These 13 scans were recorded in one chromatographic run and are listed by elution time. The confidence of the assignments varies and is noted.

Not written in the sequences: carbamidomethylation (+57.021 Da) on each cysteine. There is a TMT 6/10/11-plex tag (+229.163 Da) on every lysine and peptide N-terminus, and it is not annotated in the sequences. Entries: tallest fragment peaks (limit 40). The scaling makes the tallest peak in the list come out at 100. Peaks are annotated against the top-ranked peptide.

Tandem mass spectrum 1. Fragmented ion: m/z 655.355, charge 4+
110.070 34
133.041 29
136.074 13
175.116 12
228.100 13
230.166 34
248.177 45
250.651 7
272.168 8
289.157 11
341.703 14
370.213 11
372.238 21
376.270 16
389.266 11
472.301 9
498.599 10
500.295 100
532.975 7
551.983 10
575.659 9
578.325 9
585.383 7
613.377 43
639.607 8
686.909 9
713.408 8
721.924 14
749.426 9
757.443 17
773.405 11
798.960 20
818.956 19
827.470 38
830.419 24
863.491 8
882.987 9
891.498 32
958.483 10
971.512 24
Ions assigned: 500.295 -> b3, 613.377 -> b4, 230.166 -> whole tag, 133.041 -> imm C(cam), 830.419 -> b6, 372.238 -> b2, 757.443 -> y11 2+, 721.924 -> y10 2+, 175.116 -> y1, 289.157 -> y2, 773.405 -> b5, 958.483 -> b8, 472.301 -> a3, 713.408 -> y10-NH3 2+, 585.383 -> a4
Possible peptides:
1) AAQLCGAGM(+15.99)AAVVEKIRENR 90%
Chemical formula: C104[13C]8H194N32[15N]2O33S2 | Precursor neutral mass: 2617.391 Da

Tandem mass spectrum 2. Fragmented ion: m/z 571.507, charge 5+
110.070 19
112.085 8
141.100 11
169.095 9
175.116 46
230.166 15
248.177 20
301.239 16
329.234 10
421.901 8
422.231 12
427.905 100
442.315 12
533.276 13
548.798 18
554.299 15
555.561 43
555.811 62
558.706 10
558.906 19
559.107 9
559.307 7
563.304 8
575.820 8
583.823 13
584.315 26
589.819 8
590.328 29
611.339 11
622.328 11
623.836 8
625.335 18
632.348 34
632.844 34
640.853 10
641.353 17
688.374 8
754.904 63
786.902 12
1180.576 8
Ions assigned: 427.905 -> y11 3+, 555.811 -> b8-H2O 2+, 175.116 -> y1, 632.844 -> y11-NH3 2+, 632.348 -> y11-H2O 2+, 584.315 -> y10-NH3 2+, 558.906 -> parent-CH4SO 5+ isotope, 548.798 -> y9-NH3 2+, 641.353 -> y11 2+, 301.239 -> a1, 230.166 -> whole tag, 583.823 -> y10-H2O 2+, 442.315 -> b2, 786.902 -> b12 2+, 141.100 -> internal-PA-CO, 622.328 -> b9 2+, 329.234 -> b1, 558.706 -> parent-CH4SO 5+, 559.107 -> parent-CH4SO 5+ 2nd isotope, 169.095 -> internal-PA, 112.085 -> imm R-NH3, 559.307 -> parent-CH4SO 5+ 3rd isotope
Possible peptides:
1) VLM(+15.99)ATNRPDTLDPALMRPGRLDR 60%
Precursor neutral mass: 2852.499 Da

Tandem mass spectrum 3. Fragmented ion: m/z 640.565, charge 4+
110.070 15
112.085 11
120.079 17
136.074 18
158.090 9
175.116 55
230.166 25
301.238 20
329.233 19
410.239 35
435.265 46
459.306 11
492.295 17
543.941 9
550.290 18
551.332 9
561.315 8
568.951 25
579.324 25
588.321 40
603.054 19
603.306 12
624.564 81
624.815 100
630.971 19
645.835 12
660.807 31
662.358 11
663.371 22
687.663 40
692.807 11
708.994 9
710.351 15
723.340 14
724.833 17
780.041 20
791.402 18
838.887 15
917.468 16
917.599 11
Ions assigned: 624.815 -> parent-CH4SO 4+ isotope, 624.564 -> parent-CH4SO 4+, 175.116 -> y1, 435.265 -> y3, 588.321 -> y9 2+, 410.239 -> y6 2+, 230.166 -> whole tag, 568.951 -> y13 3+, 579.324 -> b3, 663.371 -> y5, 301.238 -> a1, 329.233 -> b1, 136.074 -> imm Y, 791.402 -> b5-CH4SO, 550.290 -> y4, 120.079 -> imm F, 492.295 -> b2, 917.468 -> y7-NH3, 710.351 -> y11 2+, 645.835 -> y10 2+, 112.085 -> imm R-NH3, 692.807 -> b9 2+, 662.358 -> b4-CH4SO, 708.994 -> b15 3+, 158.090 -> y1-NH3, 551.332 -> a3, 561.315 -> b3-H2O
Possible peptides:
1) VYSM(+15.99)EEREDQIDRLDFIR 99%
Chemical formula: C107[13C]4H176N29[15N]O37S | Precursor neutral mass: 2558.231 Da

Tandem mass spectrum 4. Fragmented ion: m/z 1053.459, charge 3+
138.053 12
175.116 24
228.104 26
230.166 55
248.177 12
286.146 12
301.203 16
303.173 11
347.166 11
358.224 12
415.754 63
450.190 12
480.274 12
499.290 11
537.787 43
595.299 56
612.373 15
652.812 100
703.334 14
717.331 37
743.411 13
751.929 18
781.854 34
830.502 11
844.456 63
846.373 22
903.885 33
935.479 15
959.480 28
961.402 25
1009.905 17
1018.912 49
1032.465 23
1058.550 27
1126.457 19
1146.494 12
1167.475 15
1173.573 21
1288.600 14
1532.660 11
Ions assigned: 652.812 -> b7 2+, 844.456 -> y7-CH4SO, 415.754 -> b3 2+, 595.299 -> b6 2+, 230.166 -> whole tag, 1018.912 -> b13 2+, 537.787 -> b5 2+, 717.331 -> b8 2+, 781.854 -> b9 2+, 903.885 -> b11 2+, 959.480 -> y8-CH4SO, 1058.550 -> y9-CH4SO, 961.402 -> b12 2+, 175.116 -> y1, 846.373 -> b10 2+, 1173.573 -> y10-CH4SO, 1009.905 -> b13-H2O 2+, 1167.475 -> b16-H2O 2+, 1288.600 -> y11-CH4SO, 743.411 -> y6-CH4SO, 286.146 -> y2-NH3, 358.224 -> b1, 480.274 -> b4 2+, 830.502 -> b3, 303.173 -> y2, 1532.660 -> y13-CH4SO
Possible peptides:
1) QKDEDDDEEEDDDVDTM(+15.99)LIMQR 85%
2) QKDEDDDEEEDDDVDTMLIM(+15.99)QR 15%
The fragments leave the site open.
Chemical formula: C121[13C]8H206N30[15N]2O55S2 | Precursor neutral mass: 3157.355 Da

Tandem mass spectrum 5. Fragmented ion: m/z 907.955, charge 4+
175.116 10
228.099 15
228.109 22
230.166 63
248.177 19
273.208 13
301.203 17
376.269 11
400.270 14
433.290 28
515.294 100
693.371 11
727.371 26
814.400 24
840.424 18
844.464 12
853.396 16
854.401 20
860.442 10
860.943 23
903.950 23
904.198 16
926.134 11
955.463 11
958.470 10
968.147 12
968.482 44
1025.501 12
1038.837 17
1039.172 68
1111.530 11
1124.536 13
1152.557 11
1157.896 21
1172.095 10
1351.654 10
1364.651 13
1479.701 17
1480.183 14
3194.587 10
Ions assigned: 515.294 -> b3, 230.166 -> whole tag, 433.290 -> y2, 727.371 -> b5, 814.400 -> b6, 301.203 -> b1, 1038.837 -> y27 3+, 853.396 -> y5, 400.270 -> b2, 273.208 -> a1, 968.147 -> y25 3+, 376.269 -> y1, 955.463 -> b17 2+, 926.134 -> b25 3+, 1111.530 -> b9, 693.371 -> y4, 860.442 -> y13 2+, 1172.095 -> y19-NH3 2+
Possible peptides:
1) AVDPDSPAEASGLRAQDRIVEVNGVCMEGK 90%
Chemical formula: C146[13C]8H256N42[15N]2O52S2 | Precursor neutral mass: 3627.791 Da

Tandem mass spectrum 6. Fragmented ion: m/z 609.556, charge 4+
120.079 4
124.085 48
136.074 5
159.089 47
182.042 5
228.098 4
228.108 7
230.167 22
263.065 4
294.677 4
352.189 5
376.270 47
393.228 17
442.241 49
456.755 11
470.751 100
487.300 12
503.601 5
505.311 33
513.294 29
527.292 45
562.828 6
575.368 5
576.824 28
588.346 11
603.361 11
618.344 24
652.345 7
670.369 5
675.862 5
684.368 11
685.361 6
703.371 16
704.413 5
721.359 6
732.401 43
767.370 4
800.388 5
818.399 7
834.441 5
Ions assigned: 376.270 -> y1, 159.089 -> imm W, 732.401 -> b4, 505.311 -> y2, 576.824 -> b8 2+, 618.344 -> b9-H2O 2+, 230.167 -> whole tag, 393.228 -> b1, 703.371 -> y4-CH4SO, 487.300 -> y2-H2O, 684.368 -> b10 2+, 588.346 -> y3-CH4SO, 603.361 -> b3, 818.399 -> y5-CH4SO, 652.345 -> y3, 575.368 -> a3, 136.074 -> imm Y, 675.862 -> b10-NH3 2+, 767.370 -> y4, 263.065 -> internal-DM(+15.99)
Possible peptides:
1) YPIEHGIITNWDDM(+15.99)EK 99%
Chemical formula: C104[13C]8H169N23[15N]2O33S | Precursor neutral mass: 2434.195 Da

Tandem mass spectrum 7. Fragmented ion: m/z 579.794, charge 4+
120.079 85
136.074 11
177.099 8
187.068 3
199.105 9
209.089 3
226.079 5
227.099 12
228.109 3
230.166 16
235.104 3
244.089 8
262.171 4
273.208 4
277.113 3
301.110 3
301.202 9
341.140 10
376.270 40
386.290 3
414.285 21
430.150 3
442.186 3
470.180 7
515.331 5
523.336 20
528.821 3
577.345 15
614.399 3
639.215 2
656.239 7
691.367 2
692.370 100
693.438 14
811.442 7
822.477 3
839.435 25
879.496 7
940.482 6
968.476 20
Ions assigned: 692.370 -> b4, 120.079 -> imm F, 376.270 -> y1, 839.435 -> b5, 414.285 -> b2, 523.336 -> y2, 968.476 -> b6, 230.166 -> whole tag, 577.345 -> b3, 693.438 -> y4, 227.099 -> internal-EP, 136.074 -> imm Y, 341.140 -> internal-PEN, 199.105 -> internal-EP-CO, 301.202 -> b1, 244.089 -> internal-EN, 470.180 -> internal-EPEN, 811.442 -> a5, 879.496 -> y6, 656.239 -> internal-PENEGE, 940.482 -> a6, 226.079 -> internal-EN-H2O, 262.171 -> y2 2+, 273.208 -> a1, 301.110 -> internal-NEG, 430.150 -> internal-ENEG, 386.290 -> a2, 209.089 -> internal-EP-H2O, 187.068 -> internal-EG, 822.477 -> y5, 277.113 -> internal-FE
Possible peptides:
1) ALYDFEPENEGELGFK 99%
Chemical formula: C101[13C]8H160N20[15N]2O33 | Precursor neutral mass: 2315.147 Da

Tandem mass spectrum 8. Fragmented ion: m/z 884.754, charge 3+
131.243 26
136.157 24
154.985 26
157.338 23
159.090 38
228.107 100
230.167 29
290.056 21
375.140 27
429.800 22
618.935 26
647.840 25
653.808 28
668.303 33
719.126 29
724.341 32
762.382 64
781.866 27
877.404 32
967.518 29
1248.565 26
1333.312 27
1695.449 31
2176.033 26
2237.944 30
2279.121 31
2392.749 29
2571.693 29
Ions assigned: 762.382 -> y7, 159.090 -> imm W, 877.404 -> y8, 724.341 -> b9 2+, 375.140 -> y3-NH3
Possible peptides:
1) CDMRENLWLNLTDGSILCGR 60%
Precursor neutral mass: 2651.240 Da

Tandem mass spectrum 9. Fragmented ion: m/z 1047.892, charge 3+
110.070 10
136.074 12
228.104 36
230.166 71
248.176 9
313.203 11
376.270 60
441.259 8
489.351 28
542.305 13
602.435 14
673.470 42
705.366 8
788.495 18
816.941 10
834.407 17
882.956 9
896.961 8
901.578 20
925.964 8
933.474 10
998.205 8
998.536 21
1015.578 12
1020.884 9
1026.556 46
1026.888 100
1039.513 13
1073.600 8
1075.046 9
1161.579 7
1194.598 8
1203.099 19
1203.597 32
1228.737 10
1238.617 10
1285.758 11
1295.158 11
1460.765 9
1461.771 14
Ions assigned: 1026.888 -> parent-CH4SO 3+ isotope, 230.166 -> whole tag, 376.270 -> y1, 1026.556 -> parent-CH4SO 3+, 673.470 -> y4, 489.351 -> y2, 901.578 -> y6, 788.495 -> y5, 834.407 -> b5-CH4SO, 602.435 -> y3, 542.305 -> b3-CH4SO, 136.074 -> imm Y, 1015.578 -> y14 2+, 1285.758 -> y10, 1228.737 -> y9, 933.474 -> b6-CH4SO, 705.366 -> b4-CH4SO, 441.259 -> b2-CH4SO, 1161.579 -> b8-CH4SO
Possible peptides:
1) M(+15.99)QTYEVDLNKCGPMVLDALIK 90%
Chemical formula: C130[13C]12H236N29[15N]3O40S3 | Precursor neutral mass: 3140.654 Da

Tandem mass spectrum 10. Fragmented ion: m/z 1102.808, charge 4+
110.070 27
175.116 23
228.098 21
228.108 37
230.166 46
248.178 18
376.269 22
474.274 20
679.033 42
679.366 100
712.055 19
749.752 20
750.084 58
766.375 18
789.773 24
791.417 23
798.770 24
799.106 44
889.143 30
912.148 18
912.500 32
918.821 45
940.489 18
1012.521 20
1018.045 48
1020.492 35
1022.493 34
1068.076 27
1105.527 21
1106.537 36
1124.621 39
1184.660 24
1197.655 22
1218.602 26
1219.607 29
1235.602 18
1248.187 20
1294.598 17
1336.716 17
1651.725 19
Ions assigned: 679.366 -> b11 3+ isotope, 1018.045 -> b11 2+, 230.166 -> whole tag, 799.106 -> b14 3+ isotope, 679.033 -> b11 3+, 1022.493 -> y7, 889.143 -> b17 3+, 1219.607 -> y9-CH4SO isotope, 1218.602 -> y9-CH4SO, 798.770 -> b14 3+, 175.116 -> y1, 1197.655 -> b14 2+, 1105.527 -> y8-CH4SO, 749.752 -> b13 3+, 474.274 -> y3, 712.055 -> b12 3+, 1235.602 -> y26 3+, 766.375 -> y5, 1336.716 -> b7
Possible peptides:
1) FVLDCKDKEPDVLFVGDSM(+15.99)VQLM(+15.99)QQYEIWR 90%
Chemical formula: C190[13C]12H314N43[15N]3O57S3 | Precursor neutral mass: 4407.203 Da

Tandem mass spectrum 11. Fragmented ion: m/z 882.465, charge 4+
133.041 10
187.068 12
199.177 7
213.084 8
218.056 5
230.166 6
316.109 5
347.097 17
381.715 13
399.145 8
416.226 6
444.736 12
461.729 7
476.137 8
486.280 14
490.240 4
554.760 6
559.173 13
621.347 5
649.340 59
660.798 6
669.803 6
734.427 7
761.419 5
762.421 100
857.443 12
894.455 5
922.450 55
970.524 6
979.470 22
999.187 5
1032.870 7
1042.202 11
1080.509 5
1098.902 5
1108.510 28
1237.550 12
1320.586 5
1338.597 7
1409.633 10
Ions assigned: 649.340 -> y12-NH3 2+, 857.443 -> b6, 1042.202 -> b24 3+, 230.166 -> whole tag, 970.524 -> b7, 999.187 -> b23 3+, 1098.902 -> b26 3+
Possible peptides:
1) AIEQADLLQEDAKEAETPRSVLEEIGLT 60%
Precursor neutral mass: 3525.831 Da

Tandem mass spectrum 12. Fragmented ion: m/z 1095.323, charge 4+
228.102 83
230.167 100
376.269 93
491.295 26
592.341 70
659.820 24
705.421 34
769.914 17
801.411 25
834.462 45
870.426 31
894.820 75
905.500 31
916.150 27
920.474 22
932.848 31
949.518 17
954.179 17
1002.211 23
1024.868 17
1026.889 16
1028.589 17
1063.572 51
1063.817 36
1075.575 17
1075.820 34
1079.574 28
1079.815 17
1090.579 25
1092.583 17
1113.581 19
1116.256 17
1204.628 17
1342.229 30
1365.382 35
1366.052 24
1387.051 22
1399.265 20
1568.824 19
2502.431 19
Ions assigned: 230.167 -> whole tag, 376.269 -> y1, 592.341 -> y3, 834.462 -> y5, 705.421 -> y4, 870.426 -> b6-CH4SO, 905.500 -> y6, 916.150 -> b20 3+, 491.295 -> y2, 801.411 -> b12 2+, 1090.579 -> y8, 659.820 -> b9 2+, 1568.824 -> y13-CH4SO
Possible peptides:
1) M(+15.99)LAEDELRDAVLLVFANKQDLPNAM(+15.99)NAAEITDK 90%
Chemical formula: C182[13C]12H320N45[15N]3O61S2 | Precursor neutral mass: 4377.263 Da

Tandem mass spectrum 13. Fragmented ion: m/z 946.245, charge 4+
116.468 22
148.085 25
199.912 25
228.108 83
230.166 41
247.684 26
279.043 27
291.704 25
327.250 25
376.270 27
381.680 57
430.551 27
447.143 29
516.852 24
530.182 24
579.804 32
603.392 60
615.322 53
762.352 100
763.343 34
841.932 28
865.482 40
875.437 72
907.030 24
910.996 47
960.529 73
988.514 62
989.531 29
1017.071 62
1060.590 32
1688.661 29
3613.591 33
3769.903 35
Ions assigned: 762.352 -> b5, 875.437 -> b6, 988.514 -> b7, 603.392 -> y3, 615.322 -> b4, 230.166 -> whole tag, 865.482 -> y5, 376.270 -> y1
Possible peptides:
1) QAADM(+15.99)ILLDDNFASIVTGVEEGRLIFDNLK 60%
Precursor neutral mass: 3780.951 Da

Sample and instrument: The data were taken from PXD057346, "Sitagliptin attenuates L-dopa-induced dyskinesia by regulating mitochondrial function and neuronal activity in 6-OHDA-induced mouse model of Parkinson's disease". The sample under study is from Mus musculus. The study tests whether sitagliptin, an antidiabetic drug, reduces L-dopa-induced dyskinesia in a mouse model of Parkinson's disease made by unilateral 6-OHDA lesion. Lesioned mice received L-dopa with vehicle or with sitagliptin for 11 days, and striatal proteomes were compared by TMT 11-plex labelling with high-pH fractionation. Conditions of this sample: run type: fraction series; material: striatum; mixed conditions: vehicle + L-dopa and sitagliptin + L-dopa; fraction: fraction 11. Protease for the digest: trypsin. For these measurements the instrument was Orbitrap Exploris 240 and fragmentation was done by HCD.